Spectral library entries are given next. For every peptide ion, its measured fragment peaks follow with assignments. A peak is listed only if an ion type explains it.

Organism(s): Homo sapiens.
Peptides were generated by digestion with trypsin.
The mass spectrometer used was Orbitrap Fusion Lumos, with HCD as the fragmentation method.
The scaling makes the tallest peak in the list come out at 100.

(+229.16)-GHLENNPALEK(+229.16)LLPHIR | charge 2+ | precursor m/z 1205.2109
1515.968 27.0 (y11+)
1196.711 51.4 (precursor-NH3++)
894.465 54.4 (b6+)
780.426 36.8 (b5+)
666.373 48.2 (b4+)
635.404 21.0 (y5+)
537.337 38.6 (b3+)
522.316 100.0 (y4+)
425.262 28.1 (y3+)
424.251 74.5 (b2+)
396.258 24.4 (a2+)
287.193 25.0 (b1+)
230.169 48.5 (intact tag)
175.119 22.5 (y1+)
Match confidence: secure

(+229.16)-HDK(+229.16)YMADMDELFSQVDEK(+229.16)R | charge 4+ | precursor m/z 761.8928
1073.571 15.7 (y7-NH3+)
956.466 14.9 (y14++)
904.432 35.0 (b11++)
863.427 35.0 (y12++)
855.098 29.1 (y17+++)
847.890 66.6 (b10++)
783.370 59.4 (b9++)
740.395 22.9 (y10++)
675.873 18.9 (y9++)
660.337 56.9 (b7++)
619.342 13.1 (y8++)
567.309 17.8 (b5++)
501.788 19.6 (b4++)
482.252 33.7 (b2+)
420.258 12.7 (b3++)
331.211 42.9 (y3++)
266.690 17.9 (y2++)
230.168 100.0 (intact tag)
175.118 33.2 (y1+)
136.074 25.3 (imm(Y))
120.080 35.4 (imm(F))
110.070 21.7 (imm(H))
Match confidence: secure

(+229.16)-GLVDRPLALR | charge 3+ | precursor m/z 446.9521
823.477 21.4 (y7-NH3+)
753.446 15.0 (b5-NH3+)
614.371 46.1 (b4+)
569.377 100.0 (y5+)
526.328 37.0 (b8++)
499.345 26.5 (b3+)
490.809 15.9 (b7++)
472.325 22.2 (y4+)
400.276 49.4 (b2+)
385.741 37.2 (b5++)
372.282 14.5 (a2+)
363.244 51.2 (y6++)
359.241 21.9 (y3+)
354.730 11.5 (y6-NH3++)
287.192 15.9 (b1+)
282.181 14.2 (int PLA)
230.170 33.0 (intact tag)
175.119 74.2 (y1+)
158.092 19.0 (y1-NH3+)
112.087 11.5 (imm(R-NH3))
Match confidence: secure

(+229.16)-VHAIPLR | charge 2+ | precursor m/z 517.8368
706.436 72.5 (y6+)
650.419 69.9 (b4+)
622.422 10.6 (a4+)
569.377 24.4 (y5+)
537.335 89.5 (b3+)
509.338 14.3 (a3+)
498.340 11.7 (y4+)
466.298 48.5 (b2+)
438.305 8.4 (a2+)
385.256 27.8 (y3+)
368.230 47.3 (y3-NH3+)
353.723 17.0 (y6++)
329.239 50.2 (b1+)
322.188 17.2 (int HAI)
301.244 38.8 (a1+)
271.178 10.4 (y2-NH3+)
230.170 100.0 (intact tag)
211.144 15.8 (int IP)
209.103 17.6 (int HA)
183.149 23.8 (int IP-CO)
175.119 69.8 (y1+)
158.092 7.4 (y1-NH3+)
110.071 15.1 (imm(H))
Match confidence: secure